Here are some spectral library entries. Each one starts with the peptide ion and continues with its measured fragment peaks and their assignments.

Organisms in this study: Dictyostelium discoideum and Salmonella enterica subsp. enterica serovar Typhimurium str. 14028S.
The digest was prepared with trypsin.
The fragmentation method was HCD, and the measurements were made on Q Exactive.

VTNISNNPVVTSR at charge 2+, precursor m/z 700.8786
108.169, 50;
111.038, 50;
121.085, 53;
129.102, 208;
147.112, 66;
173.128, 204 (a2+);
178.053, 111;
200.139, 257 (int(NI-CO));
201.123, 125 (b2+);
215.137, 59;
228.133, 75 (int(NI));
230.078, 63;
260.040, 111;
262.149, 73 (y2+);
297.154, 263 (b3-H2O+);
309.034, 52;
315.165, 409 (b3+);
363.196, 269 (y3+);
370.133, 54;
400.252, 86;
462.266, 113 (y4+);
589.874, 51;
658.387, 500 (y6+);
658.484, 81;
726.329, 67 (b7-NH3+);
772.425, 121 (y7+);
886.464, 344 (y8+);
943.523, 59;
956.457, 68 (y9-NH3+);
973.503, 999 (y9+);
1082.209, 66;
1086.572, 208 (y10+);
1200.615, 100 (y11+)
ID confidence: 0.99

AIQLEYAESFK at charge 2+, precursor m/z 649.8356
101.071, 474 (imm. Q);
102.055, 89 (imm. E);
110.071, 55;
120.080, 373 (imm. F);
128.106, 36;
129.065, 23;
129.102, 307 (y1-H2O+);
130.086, 127 (y1-NH3+);
136.075, 407 (imm. Y);
143.117, 37;
147.112, 269 (y1+);
157.133, 999 (a2+);
159.092, 24;
175.118, 110;
177.102, 66;
183.112, 31;
183.148, 25;
185.091, 32;
185.128, 331 (b2+);
185.164, 36;
187.106, 23;
187.144, 34;
196.143, 37;
197.128, 222;
200.138, 140;
201.086, 36 (int(AE));
201.124, 33;
202.081, 27;
204.133, 85;
207.112, 31 (int(YA-CO));
210.024, 38;
214.154, 122 (int(IQ-CO));
215.102, 37;
215.138, 70 (int(LE-CO));
224.138, 77;
225.122, 127 (int(LE-H2O));
226.118, 35;
228.133, 33;
229.154, 34;
233.128, 24;
233.628, 33;
235.107, 59 (int(YA));
242.149, 173 (int(IQ));
243.133, 33 (int(LE));
244.164, 61;
249.122, 29;
261.155, 87;
265.116, 28 (int(EY-CO));
270.144, 76;
272.171, 31;
276.168, 31 (y2-H2O+);
290.184, 63;
293.110, 30 (int(EY));
294.180, 130 (y2+);
299.139, 109;
301.186, 146;
313.152, 27;
313.185, 394 (b3+);
353.179, 35 (int(QLE-H2O));
354.164, 92;
360.122, 24;
364.148, 37 (int(EYA));
371.190, 73 (int(QLE));
381.212, 305 (y3+);
399.187, 109;
426.269, 26 (b4+);
466.251, 64;
467.244, 23;
485.760, 30;
492.241, 85 (y4-H2O+);
503.276, 25;
510.253, 173 (y4+);
517.222, 25;
537.288, 61;
548.766, 452 (y9-H2O++);
552.224, 27;
581.292, 299 (y5+);
586.307, 36;
587.273, 24;
588.309, 29;
652.312, 82;
663.336, 26;
716.319, 27;
744.352, 446 (y6+);
765.398, 32;
788.427, 196;
855.380, 98 (y7-H2O+);
873.242, 25;
873.396, 488 (y7+);
901.502, 71;
970.509, 35;
986.480, 409 (y8+);
1018.555, 23;
1030.543, 65;
1070.520, 27;
1096.528, 37 (y9-H2O+);
1097.518, 199 (y9-NH3+);
1098.506, 72;
1114.535, 205 (y9+);
1144.586, 24
ID confidence: 0.99

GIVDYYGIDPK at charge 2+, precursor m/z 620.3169
101.071, 30;
102.055, 24;
110.071, 78;
116.070, 52;
120.080, 197;
129.102, 322 (y1-H2O+);
130.086, 85 (y1-NH3+);
134.993, 24;
136.075, 309 (imm. Y);
143.117, 979 (a2+);
147.112, 233 (y1+);
158.092, 80;
159.076, 30;
159.090, 22;
167.092, 18;
169.097, 28;
171.076, 19;
171.112, 444 (b2+);
173.128, 63;
175.118, 69;
177.102, 52;
185.164, 76;
186.123, 32;
187.107, 69 (int(VD-CO));
193.097, 29 (int(YG-CO));
197.127, 20;
199.179, 30;
200.102, 22;
200.139, 19;
201.123, 76 (int(ID-CO));
204.133, 17;
210.024, 55;
212.102, 27;
214.117, 63;
215.101, 104 (int(VD));
219.147, 26;
221.091, 19 (int(YG));
224.103, 32;
225.158, 26;
226.154, 135 (y2-H2O+);
227.174, 21;
229.117, 18 (int(ID));
230.112, 28;
241.129, 22;
243.134, 31;
244.164, 999 (y2+);
246.122, 28;
246.180, 32;
247.143, 25;
251.102, 59 (int(DY-CO));
259.140, 20;
260.197, 23;
261.158, 57;
269.123, 181;
270.180, 49 (b3+);
274.118, 68;
277.173, 20;
279.097, 79 (int(DY));
286.139, 21 (int(GID));
287.134, 22;
289.152, 52;
299.139, 70 (int(YY-CO));
327.132, 31 (int(YY));
334.174, 17 (int(YGI));
336.117, 27;
337.185, 19;
345.225, 26;
347.228, 32;
359.191, 70 (y3+);
375.164, 67;
376.148, 68;
378.163, 58 (int(VDY));
382.206, 59;
384.154, 17 (int(YYG));
421.203, 18;
429.213, 26;
442.158, 30 (int(DYY));
449.202, 180 (int(YGID));
460.248, 20;
474.232, 82;
492.243, 59;
499.177, 84 (int(DYYG));
503.250, 30;
529.295, 113 (y5+);
573.331, 24;
598.246, 30;
602.320, 67;
603.312, 56;
612.262, 93;
670.382, 22;
672.325, 20;
692.358, 162 (y6+);
727.402, 90;
840.492, 94;
841.474, 27;
855.420, 150 (y7+);
953.573, 46;
970.272, 17;
970.444, 226 (y8+);
1069.504, 109
ID confidence: 0.99

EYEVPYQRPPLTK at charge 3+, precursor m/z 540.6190
102.055, 207 (a1+);
110.071, 55;
111.044, 36;
120.081, 66;
129.055, 47;
129.102, 198 (y1-H2O+);
130.065, 27;
130.086, 109 (y1-NH3+);
136.075, 308 (imm. Y);
141.102, 33;
143.118, 121;
147.112, 192 (y1+);
169.097, 44;
169.133, 28;
171.112, 30;
173.128, 88;
175.119, 47;
183.112, 86;
187.107, 31;
197.127, 27;
199.180, 37;
201.123, 156;
202.085, 45;
204.134, 33;
211.107, 25;
213.122, 15;
220.096, 25;
221.103, 35;
228.134, 35;
229.118, 40;
230.149, 33 (y2-H2O+);
233.128, 176;
238.118, 43;
240.134, 29;
244.165, 34;
247.107, 497;
248.159, 115 (y2+);
249.097, 132;
249.158, 26;
256.128, 27;
258.145, 33;
261.123, 51;
265.117, 214 (a2+);
275.102, 224 (b2-H2O+);
293.113, 60 (b2+);
306.118, 310;
349.161, 331;
359.144, 28;
367.212, 36;
370.197, 26;
376.147, 45;
377.156, 857;
404.144, 178 (b3-H2O+);
404.691, 27;
412.163, 38;
412.739, 33;
415.681, 62;
418.689, 15;
422.151, 26 (b3+);
426.740, 44;
428.260, 127;
433.200, 84;
439.218, 30;
453.202, 16;
453.701, 36;
462.209, 41;
462.708, 43;
477.262, 42;
479.232, 43;
488.238, 135;
494.215, 29;
500.736, 93;
501.795, 60;
509.180, 15;
509.248, 250;
510.744, 29;
512.224, 134;
518.254, 628;
522.259, 61;
531.260, 150;
545.279, 85 (int(PYQR));
550.315, 999 (y9++);
553.308, 48;
555.348, 94 (y5+);
580.250, 15;
599.850, 96 (y10++);
606.268, 44;
655.362, 32 (y11-H2O++);
711.451, 51 (y6+);
823.464, 16;
824.469, 37;
839.508, 140 (y7+);
852.473, 79;
853.487, 46;
879.408, 27;
953.520, 53;
971.518, 32;
1002.571, 137 (y8+);
1004.573, 15;
1099.615, 89 (y9+)
ID confidence: 0.99